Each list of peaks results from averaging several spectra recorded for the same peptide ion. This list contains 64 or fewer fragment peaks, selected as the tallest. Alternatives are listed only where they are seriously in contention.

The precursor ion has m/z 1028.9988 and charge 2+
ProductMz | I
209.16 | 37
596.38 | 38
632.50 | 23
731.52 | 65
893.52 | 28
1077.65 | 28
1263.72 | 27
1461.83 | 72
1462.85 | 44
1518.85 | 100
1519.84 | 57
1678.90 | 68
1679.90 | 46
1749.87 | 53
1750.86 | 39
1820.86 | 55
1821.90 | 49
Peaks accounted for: y_6 632.50, y_7 +V 731.52, y_10 +C(cam)AD 1077.65, y_12 +VS 1263.72, y_14 +PT 1461.83, y_15 +G 1518.85, y_16 +C(cam) 1678.90, y_17 +A 1749.87, y_18 +A 1820.86, b_6 596.38, b_9 +PTV 893.52, a_2 209.16, y_14 13C 1462.85, y_15 13C 1519.84, y_16 13C 1679.90, y_17 13C 1750.86, y_18 13C 1821.90
Assignment: VHAAC(cam)GPTVSC(cam)ADVTALATR
Confidence: 0.99
Also possible: -
Modifications: carbamidomethylation on C5 and carbamidomethylation on C11 | Cleavages seen: 10 of 19

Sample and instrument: Sample origin: Zea mays. The fragmentation method was HCD. Fragment masses are of low resolution, good to about 0.5 m/z.